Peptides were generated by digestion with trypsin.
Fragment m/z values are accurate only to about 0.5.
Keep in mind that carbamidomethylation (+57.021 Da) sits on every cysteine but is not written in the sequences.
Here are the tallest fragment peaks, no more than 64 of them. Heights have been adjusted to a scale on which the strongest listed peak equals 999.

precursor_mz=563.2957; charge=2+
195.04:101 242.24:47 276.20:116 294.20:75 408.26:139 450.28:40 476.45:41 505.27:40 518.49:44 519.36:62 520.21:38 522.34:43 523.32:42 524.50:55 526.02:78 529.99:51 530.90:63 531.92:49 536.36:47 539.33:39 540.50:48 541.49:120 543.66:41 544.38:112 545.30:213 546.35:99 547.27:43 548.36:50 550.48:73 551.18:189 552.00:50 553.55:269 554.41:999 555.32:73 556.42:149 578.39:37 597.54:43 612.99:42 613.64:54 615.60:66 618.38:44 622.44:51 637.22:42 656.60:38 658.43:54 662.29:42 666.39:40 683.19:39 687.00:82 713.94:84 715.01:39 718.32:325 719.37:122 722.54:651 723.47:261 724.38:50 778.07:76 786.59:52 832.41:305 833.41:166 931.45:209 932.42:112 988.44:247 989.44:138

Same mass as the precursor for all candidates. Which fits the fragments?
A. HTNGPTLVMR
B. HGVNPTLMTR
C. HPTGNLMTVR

Pick B, HGVNPTLMTR.

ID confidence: almost certain
Labelled peaks: 195.04 = b2; 276.20 = y2 or b3-H2O; 294.20 = b3; 408.26 = b4; 505.27 = b5; 520.21 = y4; 554.41 = precursor-H2O 2+; 718.32 = y6; 719.37 = b7; 832.41 = y7; 931.45 = y8; 932.42 = y8 M+1; 988.44 = y9; 989.44 = y9 M+1